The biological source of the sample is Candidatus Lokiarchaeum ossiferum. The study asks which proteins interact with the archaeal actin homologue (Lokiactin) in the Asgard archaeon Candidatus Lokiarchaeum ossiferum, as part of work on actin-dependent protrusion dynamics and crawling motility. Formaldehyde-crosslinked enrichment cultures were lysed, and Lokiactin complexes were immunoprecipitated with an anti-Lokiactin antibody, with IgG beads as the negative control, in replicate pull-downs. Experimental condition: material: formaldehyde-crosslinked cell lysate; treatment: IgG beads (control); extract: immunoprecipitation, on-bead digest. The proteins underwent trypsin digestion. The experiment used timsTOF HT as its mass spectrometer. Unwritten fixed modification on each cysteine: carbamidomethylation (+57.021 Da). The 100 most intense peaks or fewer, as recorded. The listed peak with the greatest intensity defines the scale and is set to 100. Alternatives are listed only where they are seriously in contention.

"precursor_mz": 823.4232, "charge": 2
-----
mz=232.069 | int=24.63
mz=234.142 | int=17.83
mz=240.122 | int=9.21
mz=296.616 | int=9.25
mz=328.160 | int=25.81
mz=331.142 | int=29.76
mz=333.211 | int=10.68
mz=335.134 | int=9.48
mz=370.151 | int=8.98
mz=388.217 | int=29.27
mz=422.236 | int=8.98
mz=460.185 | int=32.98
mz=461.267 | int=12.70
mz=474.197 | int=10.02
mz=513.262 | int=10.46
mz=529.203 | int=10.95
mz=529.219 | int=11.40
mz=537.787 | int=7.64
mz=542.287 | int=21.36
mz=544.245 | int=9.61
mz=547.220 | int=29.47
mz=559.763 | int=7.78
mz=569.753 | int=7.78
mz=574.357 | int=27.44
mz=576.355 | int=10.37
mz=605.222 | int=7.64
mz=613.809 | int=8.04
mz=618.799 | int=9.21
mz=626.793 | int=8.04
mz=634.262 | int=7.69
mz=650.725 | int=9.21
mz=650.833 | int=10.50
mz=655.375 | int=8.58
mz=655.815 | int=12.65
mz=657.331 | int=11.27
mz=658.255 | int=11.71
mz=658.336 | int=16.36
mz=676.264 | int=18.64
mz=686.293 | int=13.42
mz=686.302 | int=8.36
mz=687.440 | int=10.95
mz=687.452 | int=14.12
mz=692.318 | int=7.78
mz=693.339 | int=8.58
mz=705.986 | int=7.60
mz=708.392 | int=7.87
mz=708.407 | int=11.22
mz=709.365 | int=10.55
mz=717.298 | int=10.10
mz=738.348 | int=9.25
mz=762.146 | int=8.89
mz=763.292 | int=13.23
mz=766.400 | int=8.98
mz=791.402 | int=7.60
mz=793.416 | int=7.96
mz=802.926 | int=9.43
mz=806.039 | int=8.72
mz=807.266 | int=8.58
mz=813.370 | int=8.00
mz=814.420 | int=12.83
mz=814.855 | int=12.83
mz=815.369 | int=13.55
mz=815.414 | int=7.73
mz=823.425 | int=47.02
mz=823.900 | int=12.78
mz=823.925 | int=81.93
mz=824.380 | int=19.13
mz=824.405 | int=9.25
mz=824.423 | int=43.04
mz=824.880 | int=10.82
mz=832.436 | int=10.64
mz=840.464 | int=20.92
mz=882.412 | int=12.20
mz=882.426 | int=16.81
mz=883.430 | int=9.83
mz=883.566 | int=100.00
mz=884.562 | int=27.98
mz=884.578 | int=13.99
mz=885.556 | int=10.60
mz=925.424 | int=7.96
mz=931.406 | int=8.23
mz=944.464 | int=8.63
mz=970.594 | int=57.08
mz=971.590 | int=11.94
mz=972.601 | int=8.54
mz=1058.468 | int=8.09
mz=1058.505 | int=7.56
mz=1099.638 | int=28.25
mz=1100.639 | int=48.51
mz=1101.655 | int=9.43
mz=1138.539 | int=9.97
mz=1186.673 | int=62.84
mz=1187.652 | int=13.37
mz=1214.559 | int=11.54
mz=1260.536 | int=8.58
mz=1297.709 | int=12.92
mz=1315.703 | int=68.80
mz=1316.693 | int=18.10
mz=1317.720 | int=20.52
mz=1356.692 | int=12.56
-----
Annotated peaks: 234.142 (y2); 333.211 (y3); 461.267 (y4); 574.357 (y5); 687.440 (y6); 883.566 (y8); 970.594 (y9); 1099.638 (y10); 1186.673 (y11); 1315.703 (y12); 331.142 (b3); 460.185 (b4); 547.220 (b5); 676.264 (b6); 763.292 (b7); 1297.709 (y12-18); 529.203 (b5-18); 658.255 (b6-18); 814.420 (parent-18^2); 823.425 (parent^2); 823.925 (parent^2 13C); 824.423 (parent^2 13C2); 884.562 (y8 13C); 971.590 (y9 13C); 972.601 (y9 13C2)
Candidate sequences: {"ACVESESPVILQVSK": "very high, 99%"}
Monoisotopic mass: 1644.8393 Da
Share of listed intensity explained: 47%
Bonds covered: 10 of 14
Source protein: Fructose-bisphosphate aldolase class 2 (NEF87_000622, A0ABY6HN82)
Residues: 43-57
Protein's organism: Candidatus Lokiarchaeum
Observed mass: 1644.832 Da
Stretches of unproven order: A1-V3, P8-V9, S14-K15